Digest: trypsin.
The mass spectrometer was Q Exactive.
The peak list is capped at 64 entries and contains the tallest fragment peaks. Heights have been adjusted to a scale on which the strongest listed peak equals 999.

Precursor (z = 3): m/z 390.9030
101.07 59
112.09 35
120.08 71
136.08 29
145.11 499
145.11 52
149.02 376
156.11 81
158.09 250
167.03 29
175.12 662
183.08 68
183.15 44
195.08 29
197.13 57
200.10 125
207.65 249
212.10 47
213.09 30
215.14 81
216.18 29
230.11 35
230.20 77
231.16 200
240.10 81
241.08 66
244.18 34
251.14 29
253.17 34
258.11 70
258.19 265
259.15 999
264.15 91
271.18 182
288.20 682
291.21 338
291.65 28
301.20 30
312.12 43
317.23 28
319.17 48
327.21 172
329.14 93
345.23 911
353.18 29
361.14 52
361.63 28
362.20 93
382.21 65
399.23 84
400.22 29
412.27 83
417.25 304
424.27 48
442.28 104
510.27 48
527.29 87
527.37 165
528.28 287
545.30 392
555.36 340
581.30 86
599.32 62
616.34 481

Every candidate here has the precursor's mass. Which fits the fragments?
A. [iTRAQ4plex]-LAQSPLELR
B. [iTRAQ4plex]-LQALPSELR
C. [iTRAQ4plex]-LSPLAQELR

Choice C, [iTRAQ4plex]-LSPLAQELR. Matched b and y ions stand at 4 for A, 4 for B and 9 for C.

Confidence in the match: 0.99
Peaks accounted for: y1 at 175.12, y2 at 288.20, y3 at 417.25, y4 at 545.30, y5 at 616.34, b1 at 258.19, b2 at 345.23, b3 at 442.28, b4 at 555.36, y1-NH3 at 158.09, y2-NH3 at 271.18, y3-H2O at 399.23, y3-NH3 at 400.22, y4-H2O at 527.29, y4-NH3 at 528.28, y4-H2O^2 at 264.15, y5-NH3 at 599.32, b2-H2O at 327.21, b3-H2O at 424.27, a1 at 230.20, a2 at 317.23, a4 at 527.37, internal AQ at 200.10, internal QE-CO at 230.11, internal QE-H2O at 240.10, internal QE at 258.11, internal AQE at 329.14, imm(Q) at 101.07, imm(R-NH3) at 112.09, intact tag at 145.11